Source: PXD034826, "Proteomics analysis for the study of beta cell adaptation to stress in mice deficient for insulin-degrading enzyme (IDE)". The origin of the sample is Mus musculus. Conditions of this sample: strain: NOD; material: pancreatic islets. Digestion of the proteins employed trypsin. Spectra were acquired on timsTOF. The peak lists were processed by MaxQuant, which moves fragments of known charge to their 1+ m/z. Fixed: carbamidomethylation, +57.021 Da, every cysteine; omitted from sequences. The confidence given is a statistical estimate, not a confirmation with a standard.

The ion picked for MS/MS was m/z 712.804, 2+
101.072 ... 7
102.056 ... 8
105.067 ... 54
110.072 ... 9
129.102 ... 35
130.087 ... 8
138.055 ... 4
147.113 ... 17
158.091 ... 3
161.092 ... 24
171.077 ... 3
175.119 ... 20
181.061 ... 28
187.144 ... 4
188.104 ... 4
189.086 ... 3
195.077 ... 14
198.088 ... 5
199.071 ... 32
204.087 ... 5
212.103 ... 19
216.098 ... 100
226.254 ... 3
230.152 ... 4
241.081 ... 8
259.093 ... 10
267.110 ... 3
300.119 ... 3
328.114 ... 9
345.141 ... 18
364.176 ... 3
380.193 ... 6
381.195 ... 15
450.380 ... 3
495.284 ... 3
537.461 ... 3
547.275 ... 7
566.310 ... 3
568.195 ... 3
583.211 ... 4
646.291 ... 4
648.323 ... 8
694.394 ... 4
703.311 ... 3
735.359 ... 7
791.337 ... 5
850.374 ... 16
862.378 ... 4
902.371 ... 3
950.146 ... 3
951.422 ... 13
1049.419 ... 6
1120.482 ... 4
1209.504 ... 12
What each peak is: 161.092 y2, 547.275 y5, 648.323 y6, 735.359 y7, 850.374 y8, 951.422 y9, 1209.504 y11, 216.098 b2, 345.141 b3, 198.088 b2-H2O, 199.071 b2-NH3, 328.114 b3-NH3, 188.104 a2, 171.077 internal ST-H2O, 189.086 internal ST, 230.152 internal TK, 241.081 internal EE-H2O, 259.093 internal EE, 101.072 immonium Q, 102.056 immonium E
Peptide candidates:
  SQEETDSTKEEAA: confident, 99%
Modified residues: none
Chemical formula: C55H89N15O29
Calculated monoisotopic mass: 1423.5951 Da
Bond coverage: 8 of 12
Source protein: Secretogranin-3 (Scg3, P47867)
Residues: 365-377
Protein's organism: Mus musculus
Neutral mass: 1423.593 Da
Cleavage: one end was not made by the enzyme
Residues the ladder does not order: S1-Q2, K9-E11